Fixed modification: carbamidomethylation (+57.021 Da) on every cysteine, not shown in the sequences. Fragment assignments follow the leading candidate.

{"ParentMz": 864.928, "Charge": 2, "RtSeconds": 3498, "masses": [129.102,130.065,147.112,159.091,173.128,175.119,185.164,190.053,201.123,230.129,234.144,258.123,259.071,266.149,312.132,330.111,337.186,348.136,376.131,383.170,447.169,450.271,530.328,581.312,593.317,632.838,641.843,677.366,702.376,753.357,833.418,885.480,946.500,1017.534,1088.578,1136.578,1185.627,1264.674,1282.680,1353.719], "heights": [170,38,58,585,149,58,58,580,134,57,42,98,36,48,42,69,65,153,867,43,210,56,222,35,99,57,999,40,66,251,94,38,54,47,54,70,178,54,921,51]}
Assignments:
147.112 → y1 +K
530.328 → y5
702.376 → y7 +GD
833.418 → y8 +M
946.500 → y9 +I
1017.534 → y10 +A
1088.578 → y11 +A
1185.627 → y12 +P
593.317 → y12++
1282.680 → y13 +P
641.843 → y13++
1353.719 → y14 +A
677.366 → y14++
190.053 → b1 +(+42.01)-M(+15.99)
376.131 → b2 +W
447.169 → b3 +A
129.102 → y1-H2O
1264.674 → y13-H2O
632.838 → y13-H2O++
312.132 → b2-CH4SO
383.170 → b3-CH4SO
348.136 → a2
230.129 → internal-WA-CO
258.123 → internal-WA
266.149 → internal-APP
337.186 → internal-APPA
450.271 → internal-PPAAI
581.312 → internal-PPAAIM
159.091 → W immonium
Proposed peptide: (+42.01)-M(+15.99)WAPPAAIMGDGPTKK
Probability correct: 0.99
Mods: acetylation on the N-terminus and oxidation on M1
Chemical formula: C77H121N19O22S2
Monoisotopic mass: 1727.8375 Da
Bonds covered: 11 of 15
Source protein: Actin-like protein 7A (ACTL7A, Q9Y615)
Neutral mass: 1727.841 Da

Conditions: organism=Homo sapiens. Digestion enzyme: trypsin. For these spectra the fragmentation method was HCD.